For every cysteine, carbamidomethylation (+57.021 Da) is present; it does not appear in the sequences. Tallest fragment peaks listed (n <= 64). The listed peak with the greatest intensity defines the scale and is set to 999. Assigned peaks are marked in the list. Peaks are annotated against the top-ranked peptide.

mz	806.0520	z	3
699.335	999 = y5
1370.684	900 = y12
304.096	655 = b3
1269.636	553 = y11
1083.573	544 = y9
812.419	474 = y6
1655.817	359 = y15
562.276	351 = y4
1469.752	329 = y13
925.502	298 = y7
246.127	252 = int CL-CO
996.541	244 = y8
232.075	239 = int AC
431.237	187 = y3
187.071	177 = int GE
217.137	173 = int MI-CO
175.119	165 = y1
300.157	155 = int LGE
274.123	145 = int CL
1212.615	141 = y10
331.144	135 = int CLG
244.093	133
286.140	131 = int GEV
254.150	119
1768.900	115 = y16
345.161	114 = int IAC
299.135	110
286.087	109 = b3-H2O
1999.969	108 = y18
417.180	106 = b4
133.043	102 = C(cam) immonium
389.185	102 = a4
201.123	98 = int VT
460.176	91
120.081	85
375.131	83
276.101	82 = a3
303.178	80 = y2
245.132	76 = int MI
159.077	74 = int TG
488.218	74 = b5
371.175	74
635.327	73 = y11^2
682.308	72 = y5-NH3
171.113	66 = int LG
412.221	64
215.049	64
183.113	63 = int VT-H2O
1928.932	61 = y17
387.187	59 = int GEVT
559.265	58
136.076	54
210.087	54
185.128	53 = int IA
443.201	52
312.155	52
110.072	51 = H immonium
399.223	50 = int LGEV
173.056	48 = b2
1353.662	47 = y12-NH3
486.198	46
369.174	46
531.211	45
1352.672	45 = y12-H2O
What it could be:
* GDMIACLGEVTGESALIHMQQR	very high, 99%
Modified residues: only the fixed ones
Chemical formula: C99H166N30O34S3
Theoretical neutral mass: 2415.1345 Da
Intensity explained: 89%
Precursor neutral mass: 2415.134 Da
Stretches of unproven order: G1-D2, G8-E9

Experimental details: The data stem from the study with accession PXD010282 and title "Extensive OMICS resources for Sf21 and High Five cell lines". Species listed for the study: Spodoptera frugiperda and Trichoplusia ni. Recorded for this sample: strain: Sf21; material: cells; extract: tryptic peptides, high pH reversed-phase prefractionated; method: MaxQuant Andromeda peak list, HCD FTMS. Digestion was done with trypsin. The peak lists were processed by MaxQuant, which moves fragments of known charge to their 1+ m/z.